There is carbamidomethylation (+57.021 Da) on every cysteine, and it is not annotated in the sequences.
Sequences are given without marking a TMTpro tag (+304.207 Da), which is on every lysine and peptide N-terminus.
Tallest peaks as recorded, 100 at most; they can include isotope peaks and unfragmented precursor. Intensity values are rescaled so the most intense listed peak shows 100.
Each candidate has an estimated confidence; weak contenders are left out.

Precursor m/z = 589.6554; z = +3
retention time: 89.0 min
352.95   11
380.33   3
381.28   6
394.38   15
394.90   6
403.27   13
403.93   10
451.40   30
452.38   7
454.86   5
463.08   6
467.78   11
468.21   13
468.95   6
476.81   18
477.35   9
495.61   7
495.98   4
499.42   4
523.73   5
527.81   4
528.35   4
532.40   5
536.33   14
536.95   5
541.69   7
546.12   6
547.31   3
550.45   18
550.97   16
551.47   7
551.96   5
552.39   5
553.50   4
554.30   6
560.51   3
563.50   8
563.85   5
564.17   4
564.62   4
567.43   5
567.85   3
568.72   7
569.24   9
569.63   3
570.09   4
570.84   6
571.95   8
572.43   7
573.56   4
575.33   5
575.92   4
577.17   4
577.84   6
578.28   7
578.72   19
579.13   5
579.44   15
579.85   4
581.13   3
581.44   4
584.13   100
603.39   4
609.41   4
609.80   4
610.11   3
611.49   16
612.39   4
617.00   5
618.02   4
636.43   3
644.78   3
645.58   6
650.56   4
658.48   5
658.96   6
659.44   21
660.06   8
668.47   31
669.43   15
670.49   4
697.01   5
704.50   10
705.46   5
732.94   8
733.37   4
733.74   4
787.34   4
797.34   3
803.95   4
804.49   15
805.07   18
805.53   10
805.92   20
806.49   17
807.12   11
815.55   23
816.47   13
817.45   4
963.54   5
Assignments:
584.13,precursor-H2O³⁺
668.47,y3
451.40,y1
815.55,y4
476.81,b5²⁺
550.45,b6²⁺
611.49,y2
394.38,b4-H2O²⁺
669.43,y3 iso1
816.47,y4 iso1
403.27,b4²⁺
352.95,b3²⁺
704.50,b3
452.38,y1 iso1
567.43,b2
705.46,b3 iso1
612.39,y2 iso1
Best match: YVHTFFGCK
Estimated probability: 0.99
Mods: only the fixed ones; Elemental formula: C71[13C]14H125N15[15N]4O19S; Mass error: -1.5 ppm; Matched intensity: 38%; Source protein: Sulfhydryl oxidase 2 (QSOX2, Q6ZRP7)

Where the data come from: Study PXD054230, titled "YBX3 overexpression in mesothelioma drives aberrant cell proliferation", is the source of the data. Sampled organism(s): Homo sapiens. Enzyme used for proteolysis: trypsin. MS instrument: Orbitrap Fusion Lumos | fragmentation: CID. Fragment tolerance: 0.5 m/z.